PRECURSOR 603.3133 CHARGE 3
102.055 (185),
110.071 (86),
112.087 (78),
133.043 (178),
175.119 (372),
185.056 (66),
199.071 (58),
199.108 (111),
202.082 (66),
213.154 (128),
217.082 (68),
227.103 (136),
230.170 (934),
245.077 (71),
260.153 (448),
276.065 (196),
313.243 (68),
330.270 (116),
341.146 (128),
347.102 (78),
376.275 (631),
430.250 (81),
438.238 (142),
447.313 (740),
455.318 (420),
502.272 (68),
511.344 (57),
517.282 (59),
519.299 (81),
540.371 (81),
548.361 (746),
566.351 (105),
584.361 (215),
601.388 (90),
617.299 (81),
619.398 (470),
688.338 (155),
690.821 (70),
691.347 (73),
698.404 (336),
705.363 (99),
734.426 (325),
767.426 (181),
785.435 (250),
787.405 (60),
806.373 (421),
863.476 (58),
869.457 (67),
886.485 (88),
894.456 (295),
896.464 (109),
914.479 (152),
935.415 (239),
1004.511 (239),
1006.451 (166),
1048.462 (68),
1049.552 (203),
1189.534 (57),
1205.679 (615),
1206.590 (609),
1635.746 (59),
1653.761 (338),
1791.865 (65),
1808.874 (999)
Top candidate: K[+229.1629]PENSEC[+57.0215]DATAK[+229.1629] (0.99)
Mods: a TMT 6/10/11-plex tag on K1, carbamidomethylation on C7 and a TMT 6/10/11-plex tag on K12; Elemental formula: C69[13C]8H128N18[15N]2O27S; Theoretical neutral mass: 1806.9188 Da; Intensity explained: 49%; Residues whose order the peaks leave open: K1-P2
Annotated peaks:
imm(E)	102.055
imm(C(cam))	133.043
intact tag	230.170
a1	330.270
internal-PEN	341.146
internal-C[+57.0215]DA	347.102
y1	376.275
y2	447.313
b2	455.318
y3	548.361
b3-H2O	566.351
b3	584.361
y4-H2O	601.388
y4	619.398
b4	698.404
y5	734.426
b5-H2O	767.426
b5	785.435
a6	886.485
y6	894.456
b6-H2O	896.464
b6	914.479
b8	1189.534

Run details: The specimen is from Homo sapiens. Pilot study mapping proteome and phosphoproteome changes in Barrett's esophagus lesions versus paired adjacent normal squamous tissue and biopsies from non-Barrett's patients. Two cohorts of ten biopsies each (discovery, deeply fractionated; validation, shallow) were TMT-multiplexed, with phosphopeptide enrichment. Experimental condition: material: esophageal biopsy; multiplexed: Barrett's esophagus, paired adjacent normal and non-Barrett's control biopsies. Digestion: trypsin. Instrument used: Q Exactive HF-X. Where isotope peaks gave a fragment's charge, it was converted to its singly charged m/z.